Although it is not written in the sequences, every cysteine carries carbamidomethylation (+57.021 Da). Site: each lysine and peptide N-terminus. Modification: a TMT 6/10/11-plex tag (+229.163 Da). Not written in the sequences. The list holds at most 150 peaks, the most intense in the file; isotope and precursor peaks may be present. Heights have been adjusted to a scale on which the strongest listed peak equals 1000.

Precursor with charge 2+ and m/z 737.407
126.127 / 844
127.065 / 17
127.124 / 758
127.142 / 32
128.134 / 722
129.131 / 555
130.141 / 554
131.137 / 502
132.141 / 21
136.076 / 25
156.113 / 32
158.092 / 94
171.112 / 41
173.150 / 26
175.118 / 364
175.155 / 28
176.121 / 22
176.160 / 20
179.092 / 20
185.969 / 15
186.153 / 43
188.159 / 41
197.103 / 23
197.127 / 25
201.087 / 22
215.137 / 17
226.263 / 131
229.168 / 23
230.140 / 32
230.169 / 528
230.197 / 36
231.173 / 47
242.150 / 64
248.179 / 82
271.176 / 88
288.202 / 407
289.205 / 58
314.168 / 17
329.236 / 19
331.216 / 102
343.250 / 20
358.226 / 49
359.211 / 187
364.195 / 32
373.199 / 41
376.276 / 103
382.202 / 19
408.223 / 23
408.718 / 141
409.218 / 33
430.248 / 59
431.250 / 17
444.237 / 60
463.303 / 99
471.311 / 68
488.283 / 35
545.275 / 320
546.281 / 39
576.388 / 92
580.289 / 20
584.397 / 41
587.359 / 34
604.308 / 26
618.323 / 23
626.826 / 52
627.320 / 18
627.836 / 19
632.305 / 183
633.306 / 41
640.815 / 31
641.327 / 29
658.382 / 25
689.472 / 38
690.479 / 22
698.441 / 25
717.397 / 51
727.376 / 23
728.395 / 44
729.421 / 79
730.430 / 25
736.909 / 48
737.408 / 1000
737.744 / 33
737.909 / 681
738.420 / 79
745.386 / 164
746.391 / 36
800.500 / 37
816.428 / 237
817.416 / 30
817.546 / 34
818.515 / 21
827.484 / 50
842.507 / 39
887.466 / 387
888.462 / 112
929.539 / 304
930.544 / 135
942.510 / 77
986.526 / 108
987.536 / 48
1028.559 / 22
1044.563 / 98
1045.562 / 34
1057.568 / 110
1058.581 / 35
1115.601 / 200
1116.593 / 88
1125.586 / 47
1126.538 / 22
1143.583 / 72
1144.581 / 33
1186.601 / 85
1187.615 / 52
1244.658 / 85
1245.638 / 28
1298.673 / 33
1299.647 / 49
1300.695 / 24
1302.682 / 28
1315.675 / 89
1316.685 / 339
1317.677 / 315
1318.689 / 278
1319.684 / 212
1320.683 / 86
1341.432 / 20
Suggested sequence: EADSIAAVAELR
Estimated confidence: almost certain
Alternative assignments: none close
Elemental formula: C60[13C]4H109N16[15N]O22; Calculated mass: 1472.8038 Da; Cleavages seen: 11 of 11; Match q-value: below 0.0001; Protein's organism: Homo sapiens; Measured neutral mass: 1472.799 Da; Residues whose order the peaks leave open: none
Peak assignments:
precursor++: 737.41
tag reporter: 126.13
tag reporter: 127.12
tag reporter: 128.13
precursor++ isotope: 737.91
tag reporter: 129.13
tag reporter: 130.14
tag ion: 230.17
tag reporter: 131.14
y2+: 288.20
b7+: 887.47
y1+: 175.12
b3+: 545.28
y9+: 929.54
b6+: 816.43
y11+: 1115.60
b1+: 359.21
b4+: 632.31
b5+: 745.39
y9+ isotope: 930.54
b7+ isotope: 888.46
b9+: 1057.57
b8+: 986.53
a1+: 331.22
y10+: 1044.56
y1-NH3+: 158.09
y2-NH3+: 271.18
b10+: 1186.60
y7+: 729.42
internal AAV: 242.15
b2+: 430.25
y2+ isotope: 289.21
a5+: 717.40
b8+ isotope: 987.54
tag ion isotope: 231.17
precursor-H2O++: 728.40
b4+ isotope: 633.31
internal AV: 171.11
y8+: 842.51
b3+ isotope: 546.28
b5+ isotope: 746.39
y4+: 488.28
y10+ isotope: 1045.56
a4+: 604.31
y6+: 658.38
y7+ isotope: 730.43
b5-H2O+: 727.38
y1+ isotope: 176.12
internal AE: 201.09
tag reporter isotope: 132.14
internal AEL: 314.17
b2+ isotope: 431.25

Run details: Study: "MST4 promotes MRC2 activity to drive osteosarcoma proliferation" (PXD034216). The specimen is from Homo sapiens. Digestion enzyme: trypsin. Instrument and fragmentation method: Orbitrap Fusion, HCD.